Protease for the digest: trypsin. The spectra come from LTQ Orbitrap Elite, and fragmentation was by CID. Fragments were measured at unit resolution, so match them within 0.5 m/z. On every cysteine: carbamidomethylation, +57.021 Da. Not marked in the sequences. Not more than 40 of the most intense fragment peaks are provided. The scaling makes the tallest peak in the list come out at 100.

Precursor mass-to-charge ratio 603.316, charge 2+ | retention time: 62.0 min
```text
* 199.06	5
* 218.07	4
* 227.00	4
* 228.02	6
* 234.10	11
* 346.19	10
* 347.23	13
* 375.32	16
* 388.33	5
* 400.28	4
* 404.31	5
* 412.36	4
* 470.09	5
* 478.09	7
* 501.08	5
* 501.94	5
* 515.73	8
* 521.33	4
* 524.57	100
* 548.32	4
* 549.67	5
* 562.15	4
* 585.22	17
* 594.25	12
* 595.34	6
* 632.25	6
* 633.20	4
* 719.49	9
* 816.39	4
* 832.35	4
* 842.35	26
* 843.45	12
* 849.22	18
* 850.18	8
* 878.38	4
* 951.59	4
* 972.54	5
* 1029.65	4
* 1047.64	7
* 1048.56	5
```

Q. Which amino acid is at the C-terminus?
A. Lysine [K].

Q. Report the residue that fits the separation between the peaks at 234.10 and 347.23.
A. They sit 113.13 apart, and that matches leucine or isoleucine (L/I) (residue mass 113.08).

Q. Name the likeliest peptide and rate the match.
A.
#1 SAPTGSINMISK (confidence 0.99)

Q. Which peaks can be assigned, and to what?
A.
a3 228.02
y2 234.10
y3 347.23
y4 478.09
b6 501.08
y10++ 524.57
p-H2O++ 594.25
y8-NH3 832.35
b9-NH3 842.35
b9-NH3 isotope 843.45
y8 849.22
y8 isotope 850.18
b10 972.54
y10 1047.64
y10 isotope 1048.56

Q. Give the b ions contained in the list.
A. b6 and b10.

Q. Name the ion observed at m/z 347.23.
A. That's y3 at m/z 347.23, in other words the last 3 residues (ISK), charge 1+.

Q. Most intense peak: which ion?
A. Ion: y10++. m/z: 524.57. Corresponds to the last 10 residues (PTGSINMISK), charge 2+.